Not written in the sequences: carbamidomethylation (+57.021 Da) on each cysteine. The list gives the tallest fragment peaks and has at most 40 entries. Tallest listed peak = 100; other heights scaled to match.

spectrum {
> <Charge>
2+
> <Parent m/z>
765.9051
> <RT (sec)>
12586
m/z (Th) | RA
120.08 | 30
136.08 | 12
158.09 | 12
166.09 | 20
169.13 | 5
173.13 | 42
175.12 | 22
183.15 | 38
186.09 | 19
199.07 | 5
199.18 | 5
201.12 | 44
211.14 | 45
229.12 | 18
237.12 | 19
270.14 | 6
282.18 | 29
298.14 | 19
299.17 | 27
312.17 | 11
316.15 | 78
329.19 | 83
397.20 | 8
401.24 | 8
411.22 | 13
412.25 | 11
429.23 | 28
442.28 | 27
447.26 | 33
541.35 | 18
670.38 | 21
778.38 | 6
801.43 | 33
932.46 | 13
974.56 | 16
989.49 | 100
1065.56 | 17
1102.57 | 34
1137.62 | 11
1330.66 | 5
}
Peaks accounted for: 175.12: y1, 329.19: y3, 442.28: y4, 541.35: y5, 670.38: y6, 801.43: y7, 932.46: y8, 989.49: y9, 1102.57: y10, 201.12: b2, 316.15: b3, 429.23: b4, 158.09: y1-NH3, 312.17: y3-NH3, 298.14: b3-H2O, 411.22: b4-H2O, 173.13: a2, 401.24: a4, 183.15: internal-LP-CO, 211.14: internal-LP, 229.12: internal-LD
Top candidate: SLDLLGMMEVLPGR - 0.99
Modifications: none | Formula: C66H115N17O20S2 | Monoisotopic mass: 1529.7946 Da | Error: +0.7 ppm | Matched intensity: 71% | Order taken from the database: S1-L2, P12-G13

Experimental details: The sample was taken from Homo sapiens. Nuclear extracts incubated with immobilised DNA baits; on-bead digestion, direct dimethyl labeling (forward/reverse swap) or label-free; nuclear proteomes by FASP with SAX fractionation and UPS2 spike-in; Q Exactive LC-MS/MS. The sample: strain: K562; treatment: none (nuclear proteome); extract: nuclear extract, FASP digest; method: label-free, SAX fractionation; fraction: SAX pH 3. The spectra were recorded with HCD fragmentation.